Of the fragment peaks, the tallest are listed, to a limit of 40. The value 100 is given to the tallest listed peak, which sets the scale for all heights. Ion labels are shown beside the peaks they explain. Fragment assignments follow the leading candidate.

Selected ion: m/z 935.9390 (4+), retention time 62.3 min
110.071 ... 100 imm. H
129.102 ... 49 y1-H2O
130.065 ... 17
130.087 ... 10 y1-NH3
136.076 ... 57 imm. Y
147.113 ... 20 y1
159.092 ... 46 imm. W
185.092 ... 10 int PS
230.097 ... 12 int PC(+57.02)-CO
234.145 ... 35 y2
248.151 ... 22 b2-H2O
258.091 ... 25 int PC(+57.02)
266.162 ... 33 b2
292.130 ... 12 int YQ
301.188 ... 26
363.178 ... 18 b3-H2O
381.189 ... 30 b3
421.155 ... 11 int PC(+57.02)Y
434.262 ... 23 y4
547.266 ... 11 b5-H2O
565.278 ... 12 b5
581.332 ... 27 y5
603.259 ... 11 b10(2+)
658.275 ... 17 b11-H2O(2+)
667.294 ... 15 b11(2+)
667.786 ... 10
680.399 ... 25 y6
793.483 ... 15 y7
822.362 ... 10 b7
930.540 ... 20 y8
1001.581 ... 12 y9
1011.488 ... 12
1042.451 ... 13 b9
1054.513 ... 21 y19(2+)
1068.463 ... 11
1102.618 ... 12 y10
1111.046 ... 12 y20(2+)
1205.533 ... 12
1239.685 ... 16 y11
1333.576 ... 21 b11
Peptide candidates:
- HKDPSPC(+57.02)YGYQWLSAEHEEADHTAHLVFSLSK selected as M+1 99%
PTMs: carbamidomethylation on C7
Chemical formula: C167H239N45O52S
Matched intensity: 90%
Bond coverage: 19 of 31
Protein: Alpha-2-macroglobulin (LOC113922167, A0A6J2D0A8)
Position in protein: 425-456
Protein's organism: Zalophus californianus
Precursor neutral mass: 3739.727 Da (M+1 peak)

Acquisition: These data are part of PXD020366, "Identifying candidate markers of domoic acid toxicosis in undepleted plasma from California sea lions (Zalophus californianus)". The biological source of the sample is Zalophus californianus. Recorded for this sample: material: plasma, undepleted. The proteins underwent trypsin digestion. Instrument used: Orbitrap Fusion Lumos.